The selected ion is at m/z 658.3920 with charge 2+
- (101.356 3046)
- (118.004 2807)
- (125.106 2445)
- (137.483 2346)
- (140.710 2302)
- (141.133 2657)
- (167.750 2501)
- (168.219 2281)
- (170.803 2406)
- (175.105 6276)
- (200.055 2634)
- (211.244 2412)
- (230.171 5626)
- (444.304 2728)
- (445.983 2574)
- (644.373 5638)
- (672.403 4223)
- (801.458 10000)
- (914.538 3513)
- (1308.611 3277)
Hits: {"[TMT6plex]-TILDELVQR": "very likely"}
Modified residues: a TMT 6/10/11-plex tag on the N-terminus
Share of listed intensity explained: 44%
Bonds covered: 4 of 8
From protein: UDP-glucuronosyltransferase 2B4 (UGT2B4, P06133)
Organism: Homo sapiens
Measured neutral mass: 1314.769 Da
Order not fixed by the main ion series: T1-I2, L3-D4, V7-R9
Fragment matches:
tag ion 230.171
b2 444.304
y5 644.373
b4 672.403
b5 801.458
b6 914.538

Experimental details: The sample originates from Homo sapiens. Experimental condition: material: secretome (cell culture supernatant). Protease: trypsin. Measurements were performed with Q Exactive as the instrument.